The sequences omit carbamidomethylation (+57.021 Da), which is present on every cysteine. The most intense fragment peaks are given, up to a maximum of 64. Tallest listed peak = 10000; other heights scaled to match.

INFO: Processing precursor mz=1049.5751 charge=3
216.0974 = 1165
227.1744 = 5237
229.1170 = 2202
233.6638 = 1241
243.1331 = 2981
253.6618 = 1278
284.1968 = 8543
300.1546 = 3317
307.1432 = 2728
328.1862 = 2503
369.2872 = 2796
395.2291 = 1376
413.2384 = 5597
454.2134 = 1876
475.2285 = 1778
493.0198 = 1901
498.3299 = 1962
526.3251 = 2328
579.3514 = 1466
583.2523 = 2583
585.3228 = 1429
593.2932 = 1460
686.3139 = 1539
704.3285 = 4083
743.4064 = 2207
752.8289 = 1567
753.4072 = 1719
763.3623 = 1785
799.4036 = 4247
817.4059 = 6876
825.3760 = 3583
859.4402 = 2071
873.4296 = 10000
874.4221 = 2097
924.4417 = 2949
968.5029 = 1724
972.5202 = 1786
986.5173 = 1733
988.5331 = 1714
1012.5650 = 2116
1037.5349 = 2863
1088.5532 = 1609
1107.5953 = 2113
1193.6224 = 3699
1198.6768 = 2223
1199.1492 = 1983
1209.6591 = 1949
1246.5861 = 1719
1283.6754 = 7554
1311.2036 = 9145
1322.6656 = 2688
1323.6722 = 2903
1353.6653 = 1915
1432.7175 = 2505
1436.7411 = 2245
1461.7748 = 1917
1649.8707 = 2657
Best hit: no peptide assigned

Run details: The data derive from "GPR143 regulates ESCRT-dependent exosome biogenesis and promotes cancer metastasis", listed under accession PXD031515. Taxon: Homo sapiens. Run on Q Exactive.